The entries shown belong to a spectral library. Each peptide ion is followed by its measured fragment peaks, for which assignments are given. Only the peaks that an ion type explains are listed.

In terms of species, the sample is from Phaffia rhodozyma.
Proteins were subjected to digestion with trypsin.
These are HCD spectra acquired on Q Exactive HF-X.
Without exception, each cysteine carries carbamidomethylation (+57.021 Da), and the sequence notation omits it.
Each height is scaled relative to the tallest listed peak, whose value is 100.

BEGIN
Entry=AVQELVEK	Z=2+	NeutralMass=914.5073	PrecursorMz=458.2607
#peak_mz,norm. int.,annotation
129.102,75,y1-H2O
130.086,15,y1-NH3
143.118,100,a2
147.113,32,y1
171.113,37,b2
258.144,17,y2-H2O
276.155,22,y2
364.203,25,y6-H2O(2+)
371.192,13,int. QEL
375.224,14,y3
488.308,16,y4
617.350,23,y5
727.395,9,y6-H2O
728.384,31,y6-NH3
745.408,48,y6
END
Chance of being right: 99%

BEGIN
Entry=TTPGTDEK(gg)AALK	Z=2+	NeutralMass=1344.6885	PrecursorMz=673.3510
#peak_mz,norm. int.,annotation
127.087,2,int. PG-CO
129.102,5,y1-H2O
130.086,10,y1-NH3
147.113,8,y1
155.082,5,int. PG
159.076,1,int. GT
175.108,15,a2
203.102,12,b2
238.119,1,int. TPG-H2O
256.129,3,int. TPG
260.197,4,y2
331.233,2,y3
371.156,4,int. PGTD
402.270,2,y4
486.260,3,y8-H2O(2+)
495.266,1,y8(2+)
500.198,1,int. PGTDE
523.777,1,y9(2+)
563.298,14,y10-H2O(2+)
572.304,100,y10(2+)
622.825,1,y11(2+)
644.408,3,y5
742.333,2,int. PGTDEK(gg)
773.453,4,y6
888.477,3,y7
989.528,4,y8
1046.546,9,y9
1143.601,17,y10
END
Chance of being right: 99%

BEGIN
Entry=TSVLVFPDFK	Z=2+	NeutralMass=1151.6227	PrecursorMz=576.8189
#peak_mz,norm. int.,annotation
120.081,100,immonium F
129.102,7,y1-H2O
147.113,6,y1
161.092,11,a2
171.076,7,b2-H2O
189.087,13,b2
270.145,29,b3-H2O
288.155,13,b3
294.181,24,y2
360.157,17,int. FPD
401.239,5,b4
506.261,42,y4
653.329,25,y5
752.397,20,y6
865.482,19,y7
964.550,5,y8
END
Chance of being right: 99%

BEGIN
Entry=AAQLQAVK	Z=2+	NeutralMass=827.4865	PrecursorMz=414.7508
#peak_mz,norm. int.,annotation
115.087,53,a2
129.102,93,y1-H2O
130.086,46,y1-NH3
143.082,47,b2
147.113,100,y1
271.141,13,b3
317.218,22,y3
428.248,12,y4-NH3
445.277,14,y4
558.361,45,y5
669.392,28,y6-NH3
686.419,33,y6
END
Chance of being right: 99%

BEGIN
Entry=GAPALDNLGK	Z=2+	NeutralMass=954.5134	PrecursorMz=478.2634
#peak_mz,norm. int.,annotation
129.066,8,b2
129.102,100,y1-H2O
130.086,67,y1-NH3
147.113,5,y1
204.134,5,y2
414.234,63,y8(2+)
431.262,5,y4
546.287,8,y5
659.373,18,y6
730.409,23,y7
827.464,6,y8
END
Chance of being right: 99%

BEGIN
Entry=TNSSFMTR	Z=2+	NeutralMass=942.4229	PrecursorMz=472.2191
#peak_mz,norm. int.,annotation
120.081,39,immonium F
175.119,57,y1
199.071,18,b2-NH3
216.098,50,b2
276.166,14,y2
407.207,35,y3
554.275,63,y4
641.306,43,y5
728.339,100,y6
842.379,14,y7
END
Chance of being right: 99%